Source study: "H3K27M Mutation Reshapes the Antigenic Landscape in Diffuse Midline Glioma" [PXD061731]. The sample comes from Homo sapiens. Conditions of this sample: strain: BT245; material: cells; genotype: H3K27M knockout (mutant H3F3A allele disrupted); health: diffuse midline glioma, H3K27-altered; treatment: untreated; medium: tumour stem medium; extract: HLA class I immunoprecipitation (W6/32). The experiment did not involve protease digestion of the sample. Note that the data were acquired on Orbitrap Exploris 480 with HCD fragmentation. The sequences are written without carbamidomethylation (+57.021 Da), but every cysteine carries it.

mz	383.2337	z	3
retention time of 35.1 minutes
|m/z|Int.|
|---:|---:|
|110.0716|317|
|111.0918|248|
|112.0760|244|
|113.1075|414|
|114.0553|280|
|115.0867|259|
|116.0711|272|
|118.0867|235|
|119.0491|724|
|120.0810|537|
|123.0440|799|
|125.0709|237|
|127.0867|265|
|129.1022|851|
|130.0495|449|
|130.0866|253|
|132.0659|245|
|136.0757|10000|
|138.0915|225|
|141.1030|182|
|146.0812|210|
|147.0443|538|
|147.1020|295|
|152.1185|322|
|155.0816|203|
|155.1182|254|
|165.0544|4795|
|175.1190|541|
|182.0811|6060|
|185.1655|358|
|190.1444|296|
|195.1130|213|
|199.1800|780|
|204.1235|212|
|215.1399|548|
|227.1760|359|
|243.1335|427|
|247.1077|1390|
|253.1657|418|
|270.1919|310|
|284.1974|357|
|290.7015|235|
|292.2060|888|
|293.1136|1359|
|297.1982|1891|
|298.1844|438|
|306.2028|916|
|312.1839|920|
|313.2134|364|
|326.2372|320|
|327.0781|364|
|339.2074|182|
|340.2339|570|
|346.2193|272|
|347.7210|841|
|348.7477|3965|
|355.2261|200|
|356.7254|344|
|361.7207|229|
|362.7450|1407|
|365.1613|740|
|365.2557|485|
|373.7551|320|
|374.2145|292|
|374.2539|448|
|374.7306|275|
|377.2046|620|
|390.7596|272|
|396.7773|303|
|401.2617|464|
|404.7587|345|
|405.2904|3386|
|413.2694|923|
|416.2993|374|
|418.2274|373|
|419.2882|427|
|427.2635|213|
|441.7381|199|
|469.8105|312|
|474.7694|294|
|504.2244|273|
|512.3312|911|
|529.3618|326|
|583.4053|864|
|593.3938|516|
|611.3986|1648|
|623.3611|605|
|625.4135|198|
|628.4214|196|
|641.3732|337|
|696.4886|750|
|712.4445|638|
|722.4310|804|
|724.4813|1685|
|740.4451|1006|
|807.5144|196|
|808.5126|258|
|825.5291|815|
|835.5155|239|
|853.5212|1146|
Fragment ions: 182.0811 [y1 +Y] | 270.1919 [b2 +LR] | 512.3312 [b4 +NK] | 611.3986 [b5 +V] | 306.2028 [b5 2+] | 724.4813 [b6 +I] | 362.7450 [b6 2+] | 419.2882 [b7 2+ +I] | 293.1136 [y2-H2O] | 374.2145 [y6-NH3 2+] | 253.1657 [b2-NH3] | 127.0867 [b2-NH3 2+] | 593.3938 [b5-H2O] | 297.1982 [b5-H2O 2+] | 583.4053 [a5] | 696.4886 [a6] | 136.0757 [Y immonium]
Plausible peptides:
1. LRNKVIIEY (99%)
PTMs: none | Formula: C53H90N14O14 | Monoisotopic mass: 1146.6761 Da | Error: +2.8 ppm | Share of listed intensity explained: 39% | Bond coverage: 6 of 8 | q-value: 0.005 | Species: Homo sapiens